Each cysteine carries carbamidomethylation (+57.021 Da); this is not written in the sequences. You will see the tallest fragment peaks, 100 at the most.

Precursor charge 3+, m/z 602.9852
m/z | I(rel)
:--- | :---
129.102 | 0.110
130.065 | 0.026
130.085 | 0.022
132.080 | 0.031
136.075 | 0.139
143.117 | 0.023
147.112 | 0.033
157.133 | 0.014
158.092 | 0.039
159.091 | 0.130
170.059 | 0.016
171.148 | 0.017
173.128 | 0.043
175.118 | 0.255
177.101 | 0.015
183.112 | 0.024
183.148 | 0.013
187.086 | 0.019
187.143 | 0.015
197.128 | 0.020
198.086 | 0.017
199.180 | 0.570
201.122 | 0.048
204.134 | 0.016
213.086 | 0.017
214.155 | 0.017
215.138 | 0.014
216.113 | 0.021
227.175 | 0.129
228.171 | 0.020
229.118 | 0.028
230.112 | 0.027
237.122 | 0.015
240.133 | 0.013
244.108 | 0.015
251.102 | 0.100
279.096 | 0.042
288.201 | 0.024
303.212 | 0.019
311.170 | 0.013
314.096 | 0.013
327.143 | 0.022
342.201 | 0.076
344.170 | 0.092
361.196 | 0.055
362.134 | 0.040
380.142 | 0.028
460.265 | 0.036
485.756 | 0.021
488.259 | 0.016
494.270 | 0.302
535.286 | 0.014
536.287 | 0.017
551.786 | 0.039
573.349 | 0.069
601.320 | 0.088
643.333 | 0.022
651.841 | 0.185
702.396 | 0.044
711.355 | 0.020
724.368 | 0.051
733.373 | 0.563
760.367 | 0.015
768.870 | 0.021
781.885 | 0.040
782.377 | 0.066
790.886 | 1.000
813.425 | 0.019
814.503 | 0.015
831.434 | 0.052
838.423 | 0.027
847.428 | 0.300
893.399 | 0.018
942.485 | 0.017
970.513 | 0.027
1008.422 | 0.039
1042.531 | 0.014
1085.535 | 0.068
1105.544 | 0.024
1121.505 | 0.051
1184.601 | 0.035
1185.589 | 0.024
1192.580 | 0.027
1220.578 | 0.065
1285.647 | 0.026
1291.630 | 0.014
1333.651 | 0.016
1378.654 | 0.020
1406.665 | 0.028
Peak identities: y1 = 175.118; y2 = 361.196; y3 = 460.265; y4 = 573.349; y5 = 702.396; y6 = 831.434; y7^2+ = 494.270; y8^2+ = 551.786; y9^2+ = 601.320; y10^2+ = 651.841; y11^2+ = 733.373; y12^2+ = 790.886; y13^2+ = 847.428; b2 = 227.175; b3 = 342.201; b9 = 1105.544; y1-17 = 158.092; y2-17 = 344.170; y6-18 = 813.425; y7-17 = 970.513; y7-17^2+ = 485.756; y8-17 = 1085.535; y9-17 = 1184.601; y10-17 = 1285.647; y10-17^2+ = 643.333; y11-18^2+ = 724.368; y12-18^2+ = 781.885; y12-17^2+ = 782.377; y13-18^2+ = 838.423; a2 = 199.180; int(TV-28) = 173.128; int(TV-18) = 183.112; int(TV) = 201.122; int(LD) = 229.118; int(DY-28) = 251.102; int(DY) = 279.096; int(DYT-18) = 362.134; int(DYT) = 380.142; immonium Y = 136.075; immonium W = 159.091
Candidate: LLDYTVDREELVWR
Confidence: 99%
Mods: none
Chemical formula: C82H127N21O25
Theoretical neutral mass: 1805.9312 Da
Cleavages seen: 13 of 13
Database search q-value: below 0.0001

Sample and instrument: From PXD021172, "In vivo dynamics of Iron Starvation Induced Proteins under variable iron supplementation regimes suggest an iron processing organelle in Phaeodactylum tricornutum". The material is from Phaeodactylum tricornutum. Cells grown in Mf medium, then 3 days iron-deficient ± 1 µM Ga(III)-DFCH; sonication with digitonin, acetone precipitation, trypsin digestion, ZipTip desalting; nanoLC C18 50 cm, 2 h gradient, Q Exactive Plus, HCD Top20 DDA. The sample: material: cells. Enzyme: trypsin. Run on Q Exactive Plus.